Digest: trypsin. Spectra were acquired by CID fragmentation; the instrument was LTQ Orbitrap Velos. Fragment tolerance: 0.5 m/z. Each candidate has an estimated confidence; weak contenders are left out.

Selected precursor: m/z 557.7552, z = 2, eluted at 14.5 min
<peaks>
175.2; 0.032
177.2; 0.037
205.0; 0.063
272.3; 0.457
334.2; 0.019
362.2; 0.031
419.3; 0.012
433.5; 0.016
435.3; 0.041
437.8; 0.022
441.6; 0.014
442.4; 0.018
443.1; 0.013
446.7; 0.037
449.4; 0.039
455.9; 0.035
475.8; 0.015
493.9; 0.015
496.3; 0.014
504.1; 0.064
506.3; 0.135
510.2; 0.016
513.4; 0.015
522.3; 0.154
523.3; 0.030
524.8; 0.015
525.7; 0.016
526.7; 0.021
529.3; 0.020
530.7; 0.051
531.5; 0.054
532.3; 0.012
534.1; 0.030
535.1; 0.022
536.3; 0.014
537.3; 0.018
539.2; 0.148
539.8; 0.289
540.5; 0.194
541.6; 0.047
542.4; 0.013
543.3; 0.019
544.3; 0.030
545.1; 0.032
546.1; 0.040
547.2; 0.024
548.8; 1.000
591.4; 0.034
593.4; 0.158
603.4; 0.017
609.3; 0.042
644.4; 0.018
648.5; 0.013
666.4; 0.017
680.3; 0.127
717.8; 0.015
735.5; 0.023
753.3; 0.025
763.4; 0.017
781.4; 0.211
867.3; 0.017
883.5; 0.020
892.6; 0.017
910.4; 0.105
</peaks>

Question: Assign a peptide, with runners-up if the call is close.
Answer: GFETSSGSNTK (0.99)

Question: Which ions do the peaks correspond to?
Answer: 177.2: a2 | 205.0: b2 | 362.2: y3 | 435.3: b4 | 455.9: y9++ | 506.3: y5 | 522.3: b5 | 523.3: b5 isotope | 529.3: y10++ | 548.8: parent-H2O++ | 591.4: b6-H2O | 593.4: y6 | 609.3: b6 | 680.3: y7 | 753.3: b8 | 781.4: y8 | 910.4: y9

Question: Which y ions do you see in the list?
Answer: y3, y5, y6, y7, y8, y9 and y10.

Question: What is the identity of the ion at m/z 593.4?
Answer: m/z 593.4, ion y6, the last 6 residues (SGSNTK), charge 1+.

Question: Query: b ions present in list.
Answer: b2, b4, b5, b6 and b8.